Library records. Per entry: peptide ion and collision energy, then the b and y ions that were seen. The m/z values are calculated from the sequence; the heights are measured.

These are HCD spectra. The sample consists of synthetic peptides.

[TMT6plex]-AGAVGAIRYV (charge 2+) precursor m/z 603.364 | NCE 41
```text
m=301.21 i=1.000 (b1)
m=656.39 i=0.780 (b6)
m=463.29 i=0.710 (b8^2)
m=585.36 i=0.420 (b5)
m=429.27 i=0.290 (b3)
m=528.33 i=0.290 (b4)
m=769.48 i=0.230 (b7)
m=281.15 i=0.180 (y2)
m=678.39 i=0.170 (y6)
m=358.23 i=0.120 (b2)
m=777.46 i=0.110 (y7)
m=437.25 i=0.080 (y3)
m=544.82 i=0.080 (b9^2)
m=848.50 i=0.060 (y8)
m=550.33 i=0.030 (y4)
m=621.37 i=0.030 (y5)
m=118.09 i=0.020 (y1)
```

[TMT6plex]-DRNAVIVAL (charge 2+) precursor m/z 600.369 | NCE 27
```text
m=534.82 i=1.000 (b8^2)
m=499.30 i=0.870 (b7^2)
m=449.77 i=0.280 (b6^2)
m=203.14 i=0.140 (y2)
m=898.53 i=0.100 (b6)
m=393.23 i=0.080 (b5^2)
m=997.60 i=0.070 (b7)
m=132.10 i=0.040 (y1)
m=302.21 i=0.040 (y3)
m=785.45 i=0.040 (b5)
m=345.20 i=0.030 (b1)
m=343.69 i=0.020 (b4^2)
m=855.54 i=0.020 (y8)
m=1068.64 i=0.020 (b8)
m=501.30 i=0.010 (b2)
```

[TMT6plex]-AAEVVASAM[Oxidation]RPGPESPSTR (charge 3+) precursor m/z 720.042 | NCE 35
```text
m=927.45 i=1.000 (y9)
m=600.36 i=0.600 (b4)
m=547.28 i=0.430 (y5)
m=175.12 i=0.410 (y1)
m=501.29 i=0.410 (b3)
m=699.42 i=0.410 (b5)
m=770.46 i=0.270 (b6)
m=301.21 i=0.230 (b1)
m=460.25 i=0.160 (y4)
m=464.23 i=0.160 (y9^2)
m=830.40 i=0.150 (y8)
m=857.49 i=0.150 (b7)
m=372.24 i=0.130 (b2)
m=773.38 i=0.130 (y7)
m=542.28 i=0.120 (y10^2)
m=616.34 i=0.080 (b10^2)
m=806.42 i=0.080 (b14^2)
m=849.94 i=0.070 (b15^2)
m=276.17 i=0.050 (y2)
m=387.19 i=0.050 (y7^2)
m=730.35 i=0.040 (y14^2)
m=929.46 i=0.040 (y18^2)
m=992.50 i=0.040 (b18^2)
m=676.33 i=0.030 (y6)
m=693.37 i=0.030 (b12^2)
m=941.98 i=0.030 (b17^2)
m=893.94 i=0.020 (y17^2)
m=415.70 i=0.010 (y8^2)
m=779.89 i=0.010 (y15^2)
```

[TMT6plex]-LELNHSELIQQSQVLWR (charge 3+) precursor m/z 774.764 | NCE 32
```text
m=526.78 i=1.000 (b7^2)
m=583.32 i=0.740 (b8^2)
m=462.26 i=0.330 (b6^2)
m=1044.56 i=0.320 (y8)
m=699.42 i=0.310 (b4)
m=418.75 i=0.280 (b5^2)
m=916.50 i=0.210 (y7)
m=788.44 i=0.190 (y6)
m=1157.64 i=0.160 (y9)
m=639.87 i=0.130 (b9^2)
m=474.28 i=0.110 (y3)
m=703.90 i=0.110 (b10^2)
m=175.12 i=0.100 (y1)
m=361.20 i=0.100 (y2)
m=1270.73 i=0.080 (y10)
m=701.41 i=0.070 (y5)
m=472.30 i=0.060 (b2)
m=573.35 i=0.060 (y4)
m=836.48 i=0.060 (b5)
m=585.38 i=0.050 (b3)
m=767.92 i=0.050 (b11^2)
m=1399.77 i=0.050 (y11)
m=1486.80 i=0.040 (y12)
m=1052.56 i=0.030 (b7)
m=1165.64 i=0.030 (b8)
m=343.25 i=0.020 (b1)
m=811.44 i=0.020 (b12^2)
m=812.43 i=0.020 (y13^2)
m=875.47 i=0.020 (b13^2)
m=925.00 i=0.020 (b14^2)
m=1278.73 i=0.020 (b9)
m=923.51 i=0.010 (b6)
```

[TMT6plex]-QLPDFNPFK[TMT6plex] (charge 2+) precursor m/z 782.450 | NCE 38
```text
m=358.23 i=1.000 (b1)
m=620.40 i=0.530 (y3)
m=471.31 i=0.520 (b2)
m=376.28 i=0.260 (y1)
m=1093.59 i=0.230 (y7)
m=683.39 i=0.220 (b4)
m=881.51 i=0.130 (y5)
m=944.50 i=0.120 (b6)
m=734.44 i=0.090 (y4)
m=830.46 i=0.050 (b5)
m=1206.67 i=0.050 (y8)
m=523.34 i=0.040 (y2)
m=996.54 i=0.020 (y6)
m=547.30 i=0.010 (y7^2)
m=1188.63 i=0.010 (b8)
```

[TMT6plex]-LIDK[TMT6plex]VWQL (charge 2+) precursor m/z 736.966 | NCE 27
```text
m=671.42 i=1.000 (b7^2)
m=607.39 i=0.560 (b6^2)
m=571.37 i=0.530 (b3)
m=514.35 i=0.330 (b5^2)
m=902.57 i=0.330 (y5)
m=343.25 i=0.240 (b1)
m=456.34 i=0.120 (b2)
m=464.82 i=0.110 (b4^2)
m=1130.68 i=0.110 (y7)
m=1017.59 i=0.080 (y6)
m=1027.69 i=0.070 (b5)
m=260.16 i=0.050 (y2)
m=446.24 i=0.050 (y3)
m=928.62 i=0.030 (b4)
```